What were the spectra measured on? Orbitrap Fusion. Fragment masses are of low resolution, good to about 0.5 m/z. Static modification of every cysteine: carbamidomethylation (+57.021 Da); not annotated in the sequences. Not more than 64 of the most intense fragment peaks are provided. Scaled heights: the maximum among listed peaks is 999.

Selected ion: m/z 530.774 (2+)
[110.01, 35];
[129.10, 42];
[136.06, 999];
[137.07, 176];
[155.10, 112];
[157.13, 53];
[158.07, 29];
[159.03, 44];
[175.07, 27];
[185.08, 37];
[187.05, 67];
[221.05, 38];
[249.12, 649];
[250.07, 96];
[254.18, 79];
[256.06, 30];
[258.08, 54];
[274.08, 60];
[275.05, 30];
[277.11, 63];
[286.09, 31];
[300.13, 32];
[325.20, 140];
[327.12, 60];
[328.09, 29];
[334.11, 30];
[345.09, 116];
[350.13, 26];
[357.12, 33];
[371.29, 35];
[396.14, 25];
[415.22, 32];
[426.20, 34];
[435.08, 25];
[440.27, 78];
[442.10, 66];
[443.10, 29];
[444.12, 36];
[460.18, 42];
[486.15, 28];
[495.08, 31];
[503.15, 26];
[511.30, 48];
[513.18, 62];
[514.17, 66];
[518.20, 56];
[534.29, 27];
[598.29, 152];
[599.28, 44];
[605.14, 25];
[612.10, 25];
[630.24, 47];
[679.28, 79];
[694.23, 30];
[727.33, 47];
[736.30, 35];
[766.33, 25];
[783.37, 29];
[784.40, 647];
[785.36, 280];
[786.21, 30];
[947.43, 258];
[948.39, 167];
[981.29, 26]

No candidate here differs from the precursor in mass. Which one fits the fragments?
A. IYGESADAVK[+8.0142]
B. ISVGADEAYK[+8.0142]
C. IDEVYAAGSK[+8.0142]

Candidate A, IYGESADAVK[+8.0142].

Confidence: 0.99
Peak labels: immonium Y 136.06 | y1+ 155.10 | a2+ 249.12 | y2+ 254.18 | b2+ 277.11 | y3+ 325.20 | b3+ 334.11 | y4+ 440.27 | y5+ 511.30 | y6+ 598.29 | y6+ isotope 599.28 | y7+ 727.33 | b7+ 736.30 | y8-H2O+ 766.33 | y8+ 784.40 | y8+ isotope 785.36 | y9+ 947.43 | y9+ isotope 948.39